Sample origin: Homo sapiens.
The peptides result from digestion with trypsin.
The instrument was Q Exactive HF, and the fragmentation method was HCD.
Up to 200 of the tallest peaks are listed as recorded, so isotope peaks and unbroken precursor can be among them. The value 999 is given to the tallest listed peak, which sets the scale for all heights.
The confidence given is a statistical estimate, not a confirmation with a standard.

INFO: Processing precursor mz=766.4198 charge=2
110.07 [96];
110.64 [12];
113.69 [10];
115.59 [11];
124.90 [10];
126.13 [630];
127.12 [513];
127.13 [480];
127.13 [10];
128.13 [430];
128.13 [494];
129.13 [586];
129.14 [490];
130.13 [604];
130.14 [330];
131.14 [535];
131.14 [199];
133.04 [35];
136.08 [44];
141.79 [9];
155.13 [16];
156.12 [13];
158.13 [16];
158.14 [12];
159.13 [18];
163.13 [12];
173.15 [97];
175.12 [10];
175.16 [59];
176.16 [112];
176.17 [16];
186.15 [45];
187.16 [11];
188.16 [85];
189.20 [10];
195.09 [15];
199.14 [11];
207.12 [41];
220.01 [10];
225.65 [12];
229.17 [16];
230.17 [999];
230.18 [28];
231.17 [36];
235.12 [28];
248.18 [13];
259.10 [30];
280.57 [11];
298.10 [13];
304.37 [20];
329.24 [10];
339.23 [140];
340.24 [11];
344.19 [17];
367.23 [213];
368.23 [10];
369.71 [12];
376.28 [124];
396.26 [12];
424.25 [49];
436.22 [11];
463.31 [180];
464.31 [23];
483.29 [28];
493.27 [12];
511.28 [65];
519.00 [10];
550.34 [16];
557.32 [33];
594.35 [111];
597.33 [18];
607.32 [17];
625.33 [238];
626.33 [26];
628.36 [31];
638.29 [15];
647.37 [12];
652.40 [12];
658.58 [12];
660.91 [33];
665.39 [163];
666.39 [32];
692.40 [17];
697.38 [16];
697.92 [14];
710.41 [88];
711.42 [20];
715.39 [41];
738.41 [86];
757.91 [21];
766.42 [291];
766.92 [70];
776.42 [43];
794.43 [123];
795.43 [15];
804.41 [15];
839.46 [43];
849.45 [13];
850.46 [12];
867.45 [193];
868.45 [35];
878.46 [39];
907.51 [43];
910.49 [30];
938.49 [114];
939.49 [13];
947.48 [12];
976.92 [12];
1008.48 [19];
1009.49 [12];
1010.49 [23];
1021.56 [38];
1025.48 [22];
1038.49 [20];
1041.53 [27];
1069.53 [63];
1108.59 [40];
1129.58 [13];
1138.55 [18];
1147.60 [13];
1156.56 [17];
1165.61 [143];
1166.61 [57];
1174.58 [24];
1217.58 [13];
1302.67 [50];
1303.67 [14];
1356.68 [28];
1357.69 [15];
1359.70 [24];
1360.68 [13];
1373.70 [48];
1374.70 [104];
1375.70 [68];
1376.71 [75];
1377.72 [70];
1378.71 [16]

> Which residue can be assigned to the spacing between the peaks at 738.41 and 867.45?
Measured gap 129.04 versus residue mass 129.04: a match to glutamate (E).

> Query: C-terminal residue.
Lysine (K).

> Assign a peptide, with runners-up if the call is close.
[TMT6plex]-HGSNIEAMSK[TMT6plex] 0.99

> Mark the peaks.
H immonium (110.07) | reporter (126.13) | reporter (127.12) | reporter (127.13) | reporter (127.13) | reporter (128.13) | reporter (128.13) | reporter (129.13) | reporter (129.14) | reporter (130.13) | reporter (130.14) | reporter (131.14) | reporter (131.14) | tag ion (230.17) | tag ion M+1 (231.17) | internal-GSN (259.10) | a1 (339.23) | a1 M+1 (340.24) | b1 (367.23) | b1 M+1 (368.23) | b5++ (369.71) | y1 (376.28) | a2 (396.26) | b2 (424.25) | y2 (463.31) | y2 M+1 (464.31) | a3 (483.29) | b3-H2O (493.27) | b3 (511.28) | y3 (594.35) | a4 (597.33) | b4-H2O (607.32) | b4 (625.33) | b4 M+1 (626.33) | y4-H2O (647.37) | y4 (665.39) | y4 M+1 (666.39) | a5 (710.41) | a5 M+1 (711.42) | b5 (738.41) | precursor-NH3++ (757.91) | precursor++ (766.42) | precursor++ M+1 (766.92) | y5-H2O (776.42) | y5 (794.43) | y5 M+1 (795.43) | a6 (839.46) | b6-H2O (849.45) | b6 (867.45) | b6 M+1 (868.45) | y6 (907.51) | a7 (910.49) | b7 (938.49) | b7 M+1 (939.49) | y7 (1021.56) | a8 (1041.53) | b8 (1069.53) | y8 (1108.59) | b9-H2O (1138.55) | y9-H2O (1147.60) | b9 (1156.56) | y9 (1165.61) | y9 M+1 (1166.61)

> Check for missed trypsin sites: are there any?
None were missed.

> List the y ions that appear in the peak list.
y1, y2, y3, y4, y5, y6, y7, y8 and y9.

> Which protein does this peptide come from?
Acetyl-CoA acetyltransferase, cytosolic (ACAT2, Q9BWD1), residues 224 to 233.

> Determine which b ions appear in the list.
b1, b2, b3, b4, b5, b6, b7, b8 and b9.